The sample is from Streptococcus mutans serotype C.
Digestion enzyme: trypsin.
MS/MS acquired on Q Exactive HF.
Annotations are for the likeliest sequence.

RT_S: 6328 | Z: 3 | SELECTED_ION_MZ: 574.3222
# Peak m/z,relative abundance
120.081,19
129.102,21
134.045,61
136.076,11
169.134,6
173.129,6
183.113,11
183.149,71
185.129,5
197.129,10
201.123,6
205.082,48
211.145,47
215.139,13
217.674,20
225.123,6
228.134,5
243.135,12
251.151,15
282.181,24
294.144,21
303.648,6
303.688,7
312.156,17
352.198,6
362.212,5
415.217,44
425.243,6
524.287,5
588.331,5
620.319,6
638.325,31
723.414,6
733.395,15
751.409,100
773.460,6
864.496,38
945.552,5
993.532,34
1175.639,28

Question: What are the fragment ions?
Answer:
* 134.045 = y1
* 173.129 = int. IS-CO
* 183.113 = int. IS-H2O
* 183.149 = int. IP-CO
* 185.129 = int. IA
* 197.129 = b2-H2O
* 201.123 = int. IS
* 205.082 = y2
* 211.145 = int. IP
* 215.139 = b2
* 225.123 = int. IE-H2O
* 228.134 = int. NL
* 243.135 = int. IE
* 251.151 = int. LH
* 282.181 = int. PIA
* 352.198 = b3
* 415.217 = y4
* 524.287 = b5
* 588.331 = b11-H2O++
* 620.319 = b6-H2O
* 638.325 = b6
* 723.414 = a7
* 733.395 = b7-H2O
* 751.409 = b7
* 864.496 = b8
* 993.532 = b9
* 1175.639 = b11-H2O

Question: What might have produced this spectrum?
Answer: TLHTANLIEISIPIAD
Estimated probability: 99%

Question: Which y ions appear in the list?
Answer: y1, y2 and y4.

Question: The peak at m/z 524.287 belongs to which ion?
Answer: Identity of m/z 524.287: b5 - the first 5 residues (TLHTA), charge 1+.